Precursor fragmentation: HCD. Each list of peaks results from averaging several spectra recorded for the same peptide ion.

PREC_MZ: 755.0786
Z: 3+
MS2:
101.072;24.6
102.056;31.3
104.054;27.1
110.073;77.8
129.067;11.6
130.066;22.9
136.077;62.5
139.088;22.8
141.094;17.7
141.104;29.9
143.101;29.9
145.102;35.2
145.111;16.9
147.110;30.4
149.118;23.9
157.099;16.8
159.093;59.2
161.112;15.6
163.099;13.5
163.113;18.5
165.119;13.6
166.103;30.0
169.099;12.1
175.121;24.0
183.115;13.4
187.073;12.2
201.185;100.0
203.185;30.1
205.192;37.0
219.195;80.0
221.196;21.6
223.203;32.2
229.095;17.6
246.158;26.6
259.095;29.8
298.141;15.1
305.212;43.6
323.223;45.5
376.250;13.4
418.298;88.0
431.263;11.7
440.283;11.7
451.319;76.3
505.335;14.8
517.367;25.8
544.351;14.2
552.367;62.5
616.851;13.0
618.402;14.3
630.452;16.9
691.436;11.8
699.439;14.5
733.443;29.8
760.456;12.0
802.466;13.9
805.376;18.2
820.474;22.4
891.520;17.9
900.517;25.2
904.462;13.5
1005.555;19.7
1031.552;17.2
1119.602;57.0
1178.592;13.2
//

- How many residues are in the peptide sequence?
  16 residues long.

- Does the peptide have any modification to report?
  Yes, it carries an iTRAQ 8-plex tag on the N-terminus and an iTRAQ 8-plex tag on K16.

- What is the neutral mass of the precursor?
  (m/z − 1.00728) × 3 = 2262.214 Da.

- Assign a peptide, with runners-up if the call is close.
  [iTRAQ8plex]-ISLDSAGGNIMSNFTK[iTRAQ8plex]
Conf.: 99%

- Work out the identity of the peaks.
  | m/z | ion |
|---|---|
| 104.054 | immonium M |
| 229.095 | internal-GGN |
| 305.212 | intact tag |
| 418.298 | b1 |
| 451.319 | y1 |
| 505.335 | b2 |
| 552.367 | y2 |
| 699.439 | y3 |
| 733.443 | b4 |
| 802.466 | b5-H2O |
| 820.474 | b5 |
| 891.520 | b6 |
| 900.517 | y5 |
| 1005.555 | b8 |
| 1031.552 | y6 |
| 1119.602 | b9 |

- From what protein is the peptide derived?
  Protein translocase subunit SecD (secD, P0AG90), residues 343 to 358.

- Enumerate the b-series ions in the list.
  b1, b2, b4, b5, b6, b8 and b9.